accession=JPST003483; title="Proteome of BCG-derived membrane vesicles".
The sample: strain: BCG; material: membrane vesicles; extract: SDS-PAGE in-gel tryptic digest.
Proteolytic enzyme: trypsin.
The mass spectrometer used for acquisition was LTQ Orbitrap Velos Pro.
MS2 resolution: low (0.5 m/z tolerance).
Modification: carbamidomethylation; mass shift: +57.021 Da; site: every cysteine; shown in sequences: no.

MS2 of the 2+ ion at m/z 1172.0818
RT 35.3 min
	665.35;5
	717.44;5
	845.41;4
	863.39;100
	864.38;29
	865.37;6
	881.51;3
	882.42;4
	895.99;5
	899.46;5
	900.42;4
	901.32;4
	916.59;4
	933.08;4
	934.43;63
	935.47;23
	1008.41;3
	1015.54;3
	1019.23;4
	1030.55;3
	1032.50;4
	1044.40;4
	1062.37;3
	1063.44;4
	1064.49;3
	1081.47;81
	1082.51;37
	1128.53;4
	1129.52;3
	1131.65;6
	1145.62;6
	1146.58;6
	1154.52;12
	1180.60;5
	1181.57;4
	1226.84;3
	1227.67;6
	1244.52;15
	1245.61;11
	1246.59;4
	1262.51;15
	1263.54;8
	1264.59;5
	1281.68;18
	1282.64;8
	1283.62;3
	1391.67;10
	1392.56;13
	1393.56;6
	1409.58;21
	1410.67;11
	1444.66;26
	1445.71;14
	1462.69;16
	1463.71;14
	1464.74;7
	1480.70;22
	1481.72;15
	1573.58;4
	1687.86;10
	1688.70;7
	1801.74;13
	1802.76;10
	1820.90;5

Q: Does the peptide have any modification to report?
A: No modifications to list.

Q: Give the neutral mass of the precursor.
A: 2342.149 Da. Working: subtract the proton mass 1.00728 from the m/z, then multiply by 2.

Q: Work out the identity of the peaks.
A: 665.35 y6, 863.39 y8, 934.43 y9, 1081.47 y10, 1180.60 y11, 1281.68 y12, 1444.66 y13, 1687.86 y16, 1801.74 y17, 1008.41 y19++, 899.46 b9, 1062.37 b10, 1262.51 b12, 1409.58 b13, 1480.70 b14, 845.41 y8-H2O, 1063.44 y10-H2O, 881.51 b9-H2O, 882.42 b9-NH3, 1044.40 b10-H2O, 1145.62 b11-H2O, 1244.52 b12-H2O, 1391.67 b13-H2O, 1392.56 b13-NH3, 1462.69 b14-H2O, 864.38 y8 13C, 935.47 y9 13C, 1082.51 y10 13C, 1181.57 y11 13C, 1282.64 y12 13C, 1393.56 b13-NH3 13C, 1410.67 b13 13C, 1445.71 y13 13C, 1481.72 b14 13C, 1688.70 y16 13C, 1802.76 y17 13C

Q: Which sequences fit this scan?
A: {"LVDTLNGGEYTVFAPTNAAFDK": "almost certain"}

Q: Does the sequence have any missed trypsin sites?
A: None present.

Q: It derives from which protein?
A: Cell surface glycolipoprotein MPT83 (mpt83, P9WNF3), residues 113 to 134.